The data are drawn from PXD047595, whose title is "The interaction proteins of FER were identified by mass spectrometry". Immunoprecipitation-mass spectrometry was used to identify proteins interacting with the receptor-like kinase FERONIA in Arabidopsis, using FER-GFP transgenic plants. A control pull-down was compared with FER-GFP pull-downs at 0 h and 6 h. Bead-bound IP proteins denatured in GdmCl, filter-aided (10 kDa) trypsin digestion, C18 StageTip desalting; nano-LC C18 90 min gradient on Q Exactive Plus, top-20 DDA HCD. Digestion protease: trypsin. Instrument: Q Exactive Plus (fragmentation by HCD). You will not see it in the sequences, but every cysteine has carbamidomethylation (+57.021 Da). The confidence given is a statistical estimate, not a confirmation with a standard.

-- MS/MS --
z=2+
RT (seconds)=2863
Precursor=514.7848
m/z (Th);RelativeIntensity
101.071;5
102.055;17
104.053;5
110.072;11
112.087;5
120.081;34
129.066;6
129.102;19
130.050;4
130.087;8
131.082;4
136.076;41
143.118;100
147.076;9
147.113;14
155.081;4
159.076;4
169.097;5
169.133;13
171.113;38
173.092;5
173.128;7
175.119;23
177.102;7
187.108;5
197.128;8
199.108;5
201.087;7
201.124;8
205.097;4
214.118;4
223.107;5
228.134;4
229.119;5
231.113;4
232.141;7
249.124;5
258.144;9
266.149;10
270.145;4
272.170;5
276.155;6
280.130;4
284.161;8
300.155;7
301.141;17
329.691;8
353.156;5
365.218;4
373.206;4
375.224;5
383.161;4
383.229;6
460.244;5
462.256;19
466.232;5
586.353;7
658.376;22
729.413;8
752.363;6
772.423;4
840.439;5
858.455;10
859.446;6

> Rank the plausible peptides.
- AVEAPVSVEK, probability 99%

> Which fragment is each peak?
147.113 y1
276.155 y2
375.224 y3
462.256 y4
658.376 y6
329.691 y6²⁺
729.413 y7
858.455 y8
171.113 b2
300.155 b3
129.102 y1-H2O
130.087 y1-NH3
258.144 y2-H2O
840.439 y8-H2O
143.118 a2
266.149 internal-PVS-H2O
284.161 internal-PVS
383.229 internal-PVSV
102.055 imm(E)

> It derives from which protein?
Dihydrolipoyllysine-residue acetyltransferase component 5 of pyruvate dehydrogenase complex, chloroplastic (EMB3003, Q9C8P0), residues 147 to 156; the same sequence is also encoded elsewhere (other genes: 1).

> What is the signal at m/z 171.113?
Peak at m/z 171.113, assigned b2: the first 2 residues (AV), charge 1+.